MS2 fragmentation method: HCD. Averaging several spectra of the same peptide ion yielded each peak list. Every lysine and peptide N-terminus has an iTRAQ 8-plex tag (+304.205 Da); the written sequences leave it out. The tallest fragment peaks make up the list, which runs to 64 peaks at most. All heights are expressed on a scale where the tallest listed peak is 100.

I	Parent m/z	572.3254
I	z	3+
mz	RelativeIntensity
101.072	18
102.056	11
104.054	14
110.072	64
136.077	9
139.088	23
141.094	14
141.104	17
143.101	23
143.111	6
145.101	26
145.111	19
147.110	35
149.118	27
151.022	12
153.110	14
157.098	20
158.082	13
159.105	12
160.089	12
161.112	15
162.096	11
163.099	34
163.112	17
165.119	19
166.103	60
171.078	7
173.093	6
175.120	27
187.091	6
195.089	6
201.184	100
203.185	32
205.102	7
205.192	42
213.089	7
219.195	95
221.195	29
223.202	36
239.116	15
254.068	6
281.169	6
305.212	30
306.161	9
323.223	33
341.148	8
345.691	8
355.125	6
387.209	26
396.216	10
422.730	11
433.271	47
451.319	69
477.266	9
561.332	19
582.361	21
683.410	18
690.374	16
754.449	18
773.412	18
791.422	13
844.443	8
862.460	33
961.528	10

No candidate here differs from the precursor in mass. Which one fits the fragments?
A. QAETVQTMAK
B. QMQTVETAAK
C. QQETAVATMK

Result: C, QQETAVATMK.

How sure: secure, 99%
What each peak is: [(451.319, "y1"), (433.271, "b1"), (862.460, "b5"), (305.212, "whole tag"), (582.361, "y2"), (561.332, "b2"), (101.072, "imm Q"), (683.410, "y3"), (773.412, "b4-H2O"), (754.449, "y4"), (690.374, "b3"), (104.054, "imm M"), (791.422, "b4"), (102.056, "imm E"), (961.528, "b6"), (844.443, "b5-H2O")]